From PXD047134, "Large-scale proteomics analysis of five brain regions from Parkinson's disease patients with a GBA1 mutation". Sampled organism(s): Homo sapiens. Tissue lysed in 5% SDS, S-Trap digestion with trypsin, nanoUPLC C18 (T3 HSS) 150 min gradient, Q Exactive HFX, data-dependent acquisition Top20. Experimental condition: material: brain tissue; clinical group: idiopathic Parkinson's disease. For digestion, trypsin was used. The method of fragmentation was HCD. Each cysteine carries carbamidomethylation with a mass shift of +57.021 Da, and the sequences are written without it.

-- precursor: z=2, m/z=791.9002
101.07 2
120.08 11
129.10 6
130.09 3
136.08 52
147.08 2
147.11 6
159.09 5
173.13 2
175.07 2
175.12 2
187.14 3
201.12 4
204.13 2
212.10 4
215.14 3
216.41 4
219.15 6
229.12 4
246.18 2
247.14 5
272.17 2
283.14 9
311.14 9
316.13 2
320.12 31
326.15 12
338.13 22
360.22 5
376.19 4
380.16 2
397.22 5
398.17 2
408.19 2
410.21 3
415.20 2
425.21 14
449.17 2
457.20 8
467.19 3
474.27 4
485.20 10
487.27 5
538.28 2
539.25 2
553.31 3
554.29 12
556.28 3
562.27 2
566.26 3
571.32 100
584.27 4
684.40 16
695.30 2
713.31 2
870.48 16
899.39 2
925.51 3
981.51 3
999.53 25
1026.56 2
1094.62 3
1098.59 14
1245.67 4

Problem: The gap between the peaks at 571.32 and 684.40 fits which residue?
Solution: gap=113.08; residue=leucine or isoleucine (L/I); residue mass=113.08

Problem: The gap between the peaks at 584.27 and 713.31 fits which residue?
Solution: gap=129.04; residue=glutamate (E); residue mass=129.04

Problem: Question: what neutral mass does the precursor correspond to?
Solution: Take the m/z, subtract 1.00728, multiply what remains by 2, and you get 1581.786 Da.

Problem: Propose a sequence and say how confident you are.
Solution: SSYFVEWIPNNVK
Certainty: 0.99

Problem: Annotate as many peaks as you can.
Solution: 120.08 imm F; 129.10 y1-H2O; 130.09 y1-NH3; 136.08 imm Y; 147.08 a2; 147.11 y1; 159.09 imm W; 175.07 b2; 201.12 int VE-CO; 212.10 int PN; 219.15 int FV-CO; 229.12 int VE; 246.18 y2; 247.14 int FV; 283.14 int YF-CO; 311.14 int YF; 316.13 int EW; 320.12 b3-H2O; 326.15 int PNN; 338.13 b3; 360.22 y3; 376.19 int FVE; 380.16 int SYF-H2O; 397.22 int WIP; 398.17 int SYF; 410.21 int YFV; 415.20 int VEW; 425.21 int PNNV; 457.20 a4; 467.19 b4-H2O; 474.27 y4; 485.20 b4; 539.25 int YFVE; 554.29 y5-NH3; 556.28 a5; 562.27 int FVEW; 566.26 b5-H2O; 571.32 y5; 584.27 b5; 684.40 y6; 695.30 b6-H2O; 713.31 b6; 870.48 y7; 899.39 b7; 981.51 y8-H2O; 999.53 y8; 1098.59 y9; 1245.67 y10

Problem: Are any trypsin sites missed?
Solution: No.

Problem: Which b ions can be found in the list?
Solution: b2, b3, b4, b5, b6 and b7.